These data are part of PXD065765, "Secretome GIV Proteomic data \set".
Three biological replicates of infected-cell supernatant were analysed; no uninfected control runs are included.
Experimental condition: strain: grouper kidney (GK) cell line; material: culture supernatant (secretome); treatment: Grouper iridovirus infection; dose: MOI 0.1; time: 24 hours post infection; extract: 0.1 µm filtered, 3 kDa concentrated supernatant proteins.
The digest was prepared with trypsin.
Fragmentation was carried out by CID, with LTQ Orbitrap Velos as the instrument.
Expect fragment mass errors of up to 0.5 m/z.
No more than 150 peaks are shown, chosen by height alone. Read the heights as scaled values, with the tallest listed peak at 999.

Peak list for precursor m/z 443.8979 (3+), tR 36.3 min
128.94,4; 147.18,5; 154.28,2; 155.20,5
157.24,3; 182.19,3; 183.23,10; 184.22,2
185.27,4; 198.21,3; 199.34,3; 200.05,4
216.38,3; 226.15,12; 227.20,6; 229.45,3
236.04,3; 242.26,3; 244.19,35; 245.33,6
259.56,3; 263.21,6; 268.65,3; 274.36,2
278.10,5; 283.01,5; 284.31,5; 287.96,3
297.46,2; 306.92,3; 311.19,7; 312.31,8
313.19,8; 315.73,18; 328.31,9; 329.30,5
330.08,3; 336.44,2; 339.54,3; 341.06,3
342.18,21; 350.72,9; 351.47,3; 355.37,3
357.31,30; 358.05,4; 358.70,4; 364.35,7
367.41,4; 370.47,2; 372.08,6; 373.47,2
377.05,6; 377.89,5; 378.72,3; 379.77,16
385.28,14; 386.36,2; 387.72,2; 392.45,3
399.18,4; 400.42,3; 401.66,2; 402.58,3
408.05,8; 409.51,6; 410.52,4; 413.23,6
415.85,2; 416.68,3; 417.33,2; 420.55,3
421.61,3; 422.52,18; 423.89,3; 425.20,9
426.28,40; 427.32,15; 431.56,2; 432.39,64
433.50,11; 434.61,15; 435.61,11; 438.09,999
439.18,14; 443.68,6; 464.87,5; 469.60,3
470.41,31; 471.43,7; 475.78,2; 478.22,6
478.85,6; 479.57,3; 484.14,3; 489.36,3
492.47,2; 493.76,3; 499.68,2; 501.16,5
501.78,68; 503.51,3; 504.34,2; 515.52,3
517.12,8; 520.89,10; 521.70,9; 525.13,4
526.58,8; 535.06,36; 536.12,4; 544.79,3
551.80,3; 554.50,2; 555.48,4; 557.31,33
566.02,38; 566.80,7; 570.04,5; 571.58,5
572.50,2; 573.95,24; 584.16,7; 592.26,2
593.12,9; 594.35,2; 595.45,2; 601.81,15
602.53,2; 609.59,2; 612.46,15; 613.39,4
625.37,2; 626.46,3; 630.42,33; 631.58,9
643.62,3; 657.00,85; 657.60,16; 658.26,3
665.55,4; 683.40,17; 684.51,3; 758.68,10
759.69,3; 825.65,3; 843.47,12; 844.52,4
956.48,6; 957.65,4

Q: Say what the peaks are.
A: {"244.19": "y2 +PK", "357.31": "y3 +L", "470.41": "y4 +L", "630.42": "y5 +C(cam)", "566.02": "y10(2+)", "426.28": "b4-H2O", "535.06": "b10-H2O(2+)", "438.09": "precursor-H2O(3+)", "427.32": "b4-H2O 13C", "471.43": "y4 13C", "631.58": "y5 13C"}

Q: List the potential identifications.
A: QAEDKGAC(cam)LLPK, 99%

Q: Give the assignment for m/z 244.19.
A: Ion y2 is the peak at m/z 244.19: the last 2 residues (PK), charge 1+.

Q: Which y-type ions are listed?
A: y2, y3, y4, y5 and y10.

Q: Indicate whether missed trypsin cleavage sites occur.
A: The enzyme failed to cut after K5, giving a count of 1.

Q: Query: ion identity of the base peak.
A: m/z 438.09 is precursor-H2O(3+): the whole peptide after loss of water.